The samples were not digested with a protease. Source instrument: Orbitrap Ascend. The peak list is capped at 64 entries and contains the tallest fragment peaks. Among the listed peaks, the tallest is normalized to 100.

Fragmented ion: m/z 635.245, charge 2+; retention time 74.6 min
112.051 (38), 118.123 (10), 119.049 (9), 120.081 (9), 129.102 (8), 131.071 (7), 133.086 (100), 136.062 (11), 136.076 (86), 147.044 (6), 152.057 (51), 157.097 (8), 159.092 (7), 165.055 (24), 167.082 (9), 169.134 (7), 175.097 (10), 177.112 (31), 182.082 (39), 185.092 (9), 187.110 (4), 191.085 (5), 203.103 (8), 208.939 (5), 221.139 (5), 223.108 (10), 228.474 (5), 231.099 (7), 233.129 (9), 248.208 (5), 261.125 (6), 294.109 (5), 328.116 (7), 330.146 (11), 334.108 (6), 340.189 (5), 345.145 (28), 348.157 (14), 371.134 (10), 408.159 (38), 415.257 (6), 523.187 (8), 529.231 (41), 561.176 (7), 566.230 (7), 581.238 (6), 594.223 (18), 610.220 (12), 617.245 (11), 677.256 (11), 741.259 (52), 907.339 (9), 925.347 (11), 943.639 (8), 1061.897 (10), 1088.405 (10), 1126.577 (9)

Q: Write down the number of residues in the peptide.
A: 10 residues.

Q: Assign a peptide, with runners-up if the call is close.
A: MSDPYM(ox)PSYY
ID confidence: confident

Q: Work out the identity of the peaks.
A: 136.076: imm Y | 182.082: y1+ | 191.085: a2+ | 330.146: int. PSY-H2O | 334.108: b3+ | 345.145: y2+ | 348.157: int. PSY | 408.159: int. PYM(ox) | 523.187: int. DPYM(ox) | 529.231: y4+ | 566.230: a5+ | 594.223: b5+ | 741.259: b6+ | 907.339: b8-H2O+ | 925.347: b8+ | 1088.405: b9+

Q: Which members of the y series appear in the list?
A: y1, y2 and y4.

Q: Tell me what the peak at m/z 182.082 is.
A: The ion y1+ accounts for m/z 182.082: the last residue (Y), charge 1+.

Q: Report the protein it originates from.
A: YTH domain-containing family protein 3 (YTHDF3, Q7Z739), residues 52 to 61.